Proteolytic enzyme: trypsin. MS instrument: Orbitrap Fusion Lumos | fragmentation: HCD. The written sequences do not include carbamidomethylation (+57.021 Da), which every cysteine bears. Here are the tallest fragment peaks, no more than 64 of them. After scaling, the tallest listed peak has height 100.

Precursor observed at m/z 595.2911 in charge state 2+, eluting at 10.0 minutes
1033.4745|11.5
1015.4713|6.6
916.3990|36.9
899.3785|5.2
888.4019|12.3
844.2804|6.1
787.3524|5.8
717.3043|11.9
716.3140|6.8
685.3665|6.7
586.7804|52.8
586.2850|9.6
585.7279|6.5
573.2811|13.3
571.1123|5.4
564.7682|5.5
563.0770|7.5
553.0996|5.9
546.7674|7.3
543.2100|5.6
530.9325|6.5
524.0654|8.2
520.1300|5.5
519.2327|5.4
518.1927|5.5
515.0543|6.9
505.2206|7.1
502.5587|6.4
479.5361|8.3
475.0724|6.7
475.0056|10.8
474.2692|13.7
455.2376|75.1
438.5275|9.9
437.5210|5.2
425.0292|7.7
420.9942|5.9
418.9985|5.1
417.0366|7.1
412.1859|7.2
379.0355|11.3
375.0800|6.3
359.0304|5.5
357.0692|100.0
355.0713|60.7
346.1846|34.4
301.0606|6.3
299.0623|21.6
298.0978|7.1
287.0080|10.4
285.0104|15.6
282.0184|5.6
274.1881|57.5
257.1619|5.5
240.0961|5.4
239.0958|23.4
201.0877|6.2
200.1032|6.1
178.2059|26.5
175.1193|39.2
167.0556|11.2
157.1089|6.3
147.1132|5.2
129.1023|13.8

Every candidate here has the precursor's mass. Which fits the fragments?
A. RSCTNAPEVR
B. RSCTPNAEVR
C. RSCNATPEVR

Final answer: B, RSCTPNAEVR.

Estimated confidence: high, 99%
What each peak is: 175.12 y1, 274.19 y2, 474.27 y4, 685.37 y6, 1033.47 y9, 505.22 b4, 716.31 b6, 787.35 b7, 916.40 b8, 1015.47 b9, 157.11 y1-H2O, 257.16 y2-NH3, 899.38 b8-NH3, 888.40 a8, 586.29 prec-H2O++, 586.78 prec-NH3++, 412.19 internal PNAE